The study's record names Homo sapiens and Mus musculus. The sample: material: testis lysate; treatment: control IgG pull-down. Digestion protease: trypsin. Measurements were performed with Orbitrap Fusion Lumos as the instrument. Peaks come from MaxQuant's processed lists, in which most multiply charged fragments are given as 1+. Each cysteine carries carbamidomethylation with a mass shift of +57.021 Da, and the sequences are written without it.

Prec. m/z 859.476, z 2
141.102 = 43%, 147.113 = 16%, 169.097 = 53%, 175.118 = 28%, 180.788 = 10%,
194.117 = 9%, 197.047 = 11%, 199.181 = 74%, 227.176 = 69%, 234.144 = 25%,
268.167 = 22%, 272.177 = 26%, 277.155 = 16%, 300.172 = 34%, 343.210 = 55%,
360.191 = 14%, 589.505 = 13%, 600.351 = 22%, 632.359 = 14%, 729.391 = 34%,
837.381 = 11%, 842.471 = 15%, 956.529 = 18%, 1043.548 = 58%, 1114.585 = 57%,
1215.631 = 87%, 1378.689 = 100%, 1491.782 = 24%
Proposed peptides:
  LLIYTASNLESGIPAR [99%]
Modifications: none; Molecular formula: C77H128N20O24; Calculated mass: 1716.9410 Da; Intensity explained: 81%; Bond coverage: 11 of 15; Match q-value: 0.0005; From protein: Ig kappa chain V-III region PC 6308 (P01667); Residues: 50-65; Protein's organism: Mus musculus; Observed mass: 1716.937 Da; Residues whose order the peaks leave open: S11-I13, P14-A15
Matched peaks: y1 at 175.118, y3 at 343.210, y6 at 600.351, y7 at 729.391, y8 at 842.471, y9 at 956.529, y10 at 1043.548, y11 at 1114.585, y12 at 1215.631, y13 at 1378.689, y14 at 1491.782, b2 at 227.176, a2 at 199.181, internal PA-CO at 141.102, internal PA at 169.097, internal GIP at 268.167, internal IY at 277.155